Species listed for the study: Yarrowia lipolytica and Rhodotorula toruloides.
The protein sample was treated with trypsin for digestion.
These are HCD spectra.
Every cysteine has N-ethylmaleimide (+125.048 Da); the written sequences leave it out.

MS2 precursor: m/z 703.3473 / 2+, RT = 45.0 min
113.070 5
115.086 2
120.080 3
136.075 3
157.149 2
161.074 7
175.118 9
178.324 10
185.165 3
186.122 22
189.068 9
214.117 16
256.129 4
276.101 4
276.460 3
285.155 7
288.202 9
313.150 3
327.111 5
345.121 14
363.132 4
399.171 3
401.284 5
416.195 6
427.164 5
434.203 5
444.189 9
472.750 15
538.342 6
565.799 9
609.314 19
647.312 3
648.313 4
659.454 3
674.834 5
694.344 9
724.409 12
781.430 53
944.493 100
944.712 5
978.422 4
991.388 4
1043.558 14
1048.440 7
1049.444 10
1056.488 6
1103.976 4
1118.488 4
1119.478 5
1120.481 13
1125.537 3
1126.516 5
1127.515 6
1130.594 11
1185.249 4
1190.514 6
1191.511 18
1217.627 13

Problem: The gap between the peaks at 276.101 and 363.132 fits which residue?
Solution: The peaks are 87.031 apart, matching serine (S) with residue mass 87.032.

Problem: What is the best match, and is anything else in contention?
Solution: GMSSVYGGEHLLR 0.99

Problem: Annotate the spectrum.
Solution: 175.118 y1, 288.202 y2, 401.284 y3, 538.342 y4, 724.409 y6, 781.430 y7, 944.493 y8, 472.750 y8 2+, 1043.558 y9, 1130.594 y10, 565.799 y10 2+, 1217.627 y11, 609.314 y11 2+, 674.834 y12 2+, 189.068 b2, 276.101 b3, 363.132 b4, 1118.488 b11, 345.121 b4-H2O, 444.189 b5-H2O, 161.074 a2, 694.344 precursor-H2O 2+, 136.075 imm Y

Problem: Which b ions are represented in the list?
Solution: b2, b3, b4 and b11.

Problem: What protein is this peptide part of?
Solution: Chromatin modification-related protein EAF3 (FGENESH: predicted gene_9.269, A0A0K3CK49, Rhodotorula toruloides), residues 1180 to 1192; number of other genes with the same peptide: 3.

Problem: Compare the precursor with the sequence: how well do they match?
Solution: With a calculated m/z of 703.3483, the error comes to -1.4 ppm.

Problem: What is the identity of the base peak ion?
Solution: The annotation at m/z 944.493 is y8, which stands for the last 8 residues (YGGEHLLR), charge 1+.